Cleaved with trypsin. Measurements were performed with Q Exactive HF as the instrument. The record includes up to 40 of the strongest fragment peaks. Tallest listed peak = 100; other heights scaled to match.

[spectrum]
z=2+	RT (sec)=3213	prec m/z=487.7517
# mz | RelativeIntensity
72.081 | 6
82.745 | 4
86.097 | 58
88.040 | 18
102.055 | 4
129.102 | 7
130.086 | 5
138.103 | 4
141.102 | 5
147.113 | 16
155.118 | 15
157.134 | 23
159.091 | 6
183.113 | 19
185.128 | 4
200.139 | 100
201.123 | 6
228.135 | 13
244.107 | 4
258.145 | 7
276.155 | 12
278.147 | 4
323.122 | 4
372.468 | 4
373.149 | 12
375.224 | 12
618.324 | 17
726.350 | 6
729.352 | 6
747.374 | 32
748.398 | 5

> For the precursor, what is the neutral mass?
The m/z less the proton mass (1.00728), all multiplied by 2, is 973.489 Da.

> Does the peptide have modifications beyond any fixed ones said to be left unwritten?
No, there is none to report.

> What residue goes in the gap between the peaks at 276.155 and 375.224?
gap=99.069; residue=valine (V); residue mass=99.068

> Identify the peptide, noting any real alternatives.
NIEGWVEK
How sure: almost certain
Also possible: none

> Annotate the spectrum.
* 72.081 = imm V
* 86.097 = imm L/I
* 102.055 = imm E
* 129.102 = y1-H2O
* 130.086 = y1-NH3
* 147.113 = y1
* 159.091 = imm W
* 200.139 = a2
* 228.135 = b2
* 244.107 = internal GW
* 258.145 = y2-H2O
* 276.155 = y2
* 373.149 = internal EGW
* 375.224 = y3
* 618.324 = y5
* 729.352 = y6-H2O
* 747.374 = y6

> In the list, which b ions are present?
b2.

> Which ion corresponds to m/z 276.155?
m/z 276.155 is assigned as y2, that is, the last 2 residues (EK), charge 1+.